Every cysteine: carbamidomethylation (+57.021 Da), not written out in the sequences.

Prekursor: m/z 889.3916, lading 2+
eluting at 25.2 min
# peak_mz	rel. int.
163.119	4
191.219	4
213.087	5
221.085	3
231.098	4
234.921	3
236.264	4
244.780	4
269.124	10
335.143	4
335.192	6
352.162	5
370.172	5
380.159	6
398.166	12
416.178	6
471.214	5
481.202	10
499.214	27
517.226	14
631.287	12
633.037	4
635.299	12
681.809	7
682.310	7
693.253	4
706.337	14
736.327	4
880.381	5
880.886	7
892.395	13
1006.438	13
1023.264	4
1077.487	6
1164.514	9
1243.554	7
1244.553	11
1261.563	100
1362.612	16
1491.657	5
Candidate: AGGTETPSANGEAGGGESTK - confident
Modified residues: none | Molecular formula: C69H112N22O33 | Monoisotopic mass: 1776.7762 Da | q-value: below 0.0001 | Order not shown by the fragments: A1-T4, G11-E12, G14-E17, S18-K20
Ion assignments:
1261.563  y14
499.214  b6-H2O
1362.612  y15
517.226  b6
706.337  y8
1006.438  y11
892.395  y10
635.299  y7
398.166  b5-H2O
631.287  y14++
269.124  b4-H2O
1164.514  y13
682.310  y15++ iso1
880.886  prec-NH3++
681.809  y15++
1243.554  y14-H2O
1077.487  y12
335.192  y3
416.178  b5
1491.657  y16
213.087  internal TE-H2O
370.172  internal PSAN
231.098  internal TE

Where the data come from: The sample was prepared from Cricetulus griseus. The study asks how lowering culture temperature changes the proteome of a monoclonal antibody-producing CHO-K1 cell line. Shake-flask cultures were grown at 37 °C, and after 48 h some flasks were shifted to 31 °C while the others stayed at 37 °C. Cells were sampled for label-free LC-MS/MS proteomics. Sample conditions: strain: CHO-K1 (monoclonal antibody producing); material: cells; medium: SFM-II; treatment: temperature shift to 31 °C. The digest was prepared with trypsin. The instrument in this experiment was Orbitrap Eclipse; ions were fragmented by HCD.